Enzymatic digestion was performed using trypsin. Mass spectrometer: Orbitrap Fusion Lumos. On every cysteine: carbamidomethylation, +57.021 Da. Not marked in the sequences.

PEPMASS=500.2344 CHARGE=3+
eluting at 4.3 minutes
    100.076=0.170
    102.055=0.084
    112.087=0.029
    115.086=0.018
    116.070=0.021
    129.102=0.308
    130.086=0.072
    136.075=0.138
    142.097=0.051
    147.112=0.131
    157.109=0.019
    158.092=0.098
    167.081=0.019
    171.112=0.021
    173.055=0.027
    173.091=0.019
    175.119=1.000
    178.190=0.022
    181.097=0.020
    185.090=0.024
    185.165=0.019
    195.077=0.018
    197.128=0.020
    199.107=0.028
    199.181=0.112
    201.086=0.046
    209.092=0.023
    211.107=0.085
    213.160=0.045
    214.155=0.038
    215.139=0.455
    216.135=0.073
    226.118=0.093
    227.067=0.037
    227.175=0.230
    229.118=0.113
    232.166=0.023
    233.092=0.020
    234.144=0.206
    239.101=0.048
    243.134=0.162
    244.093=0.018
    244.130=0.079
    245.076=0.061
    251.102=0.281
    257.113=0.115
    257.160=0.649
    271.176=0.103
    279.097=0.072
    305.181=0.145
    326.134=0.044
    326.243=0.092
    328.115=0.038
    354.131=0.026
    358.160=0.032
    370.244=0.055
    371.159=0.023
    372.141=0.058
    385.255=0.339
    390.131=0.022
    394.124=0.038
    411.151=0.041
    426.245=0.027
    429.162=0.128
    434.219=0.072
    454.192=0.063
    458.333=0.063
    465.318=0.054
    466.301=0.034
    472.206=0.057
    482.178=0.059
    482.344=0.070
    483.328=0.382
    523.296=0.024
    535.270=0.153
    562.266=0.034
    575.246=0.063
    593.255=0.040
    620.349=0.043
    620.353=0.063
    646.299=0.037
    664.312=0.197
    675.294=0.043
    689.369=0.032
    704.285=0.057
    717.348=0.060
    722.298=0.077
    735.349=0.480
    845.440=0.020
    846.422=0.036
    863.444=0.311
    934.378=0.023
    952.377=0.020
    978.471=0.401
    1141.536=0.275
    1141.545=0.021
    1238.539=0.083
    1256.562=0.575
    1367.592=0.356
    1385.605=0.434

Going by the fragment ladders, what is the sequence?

The precursor's neutral mass is 1497.681 Da, given m/z 500.2344 and charge 3+.

For the y series, read from the C-terminus and start from water plus a proton (19.018):
y1 147.112: +128.094 = K
y2 234.144: +87.032 = S
y3 305.181: +71.037 = A
y4 434.219: +129.038 = E
y5 535.270: +101.051 = T
y6 664.312: +129.042 = E
y7 735.349: +71.037 = A
y8 863.444: +128.095 = K
y9 978.471: +115.027 = D
y10 1141.536: +163.065 = Y
y11 1256.562: +115.026 = D
y12 1385.605: +129.043 = E
Last y ion to whole peptide (MH+): 113.08 = L/I

b series, read from the N-terminus, beginning at a proton (1.007):
b2 243.134: +242.127 = a gap consistent with E + L/I, or K + N
b3 358.160: +115.026 = D

The spectrum matches LEDYDKAETEASK, whose calculated mass is 1497.683 Da. Telling L from I takes more than these masses.

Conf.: confident, 99%
Annotation: {"imm(E)": 102.055, "y1-H2O": 129.102, "y1-NH3": 130.086, "imm(Y)": 136.075, "y1": 147.112, "int. AE-CO": 173.091, "int. AE": 201.086, "a2": 215.139, "y2-H2O": 216.135, "int. ED-H2O": 227.067, "y2": 234.144, "b2": 243.134, "int. DK": 244.130, "int. ED": 245.076, "int. DY-CO": 251.102, "int. DY": 279.097, "y3": 305.181, "b3": 358.160, "int. DYD": 394.124, "y4": 434.219, "y5": 535.270, "y10-H2O^2": 562.266, "y6-H2O": 646.299, "y6": 664.312, "y7": 735.349, "y8-H2O": 845.440, "y8-NH3": 846.422, "y8": 863.444, "y9": 978.471, "y10": 1141.536, "y11-H2O": 1238.539, "y11": 1256.562, "y12-H2O": 1367.592, "y12": 1385.605}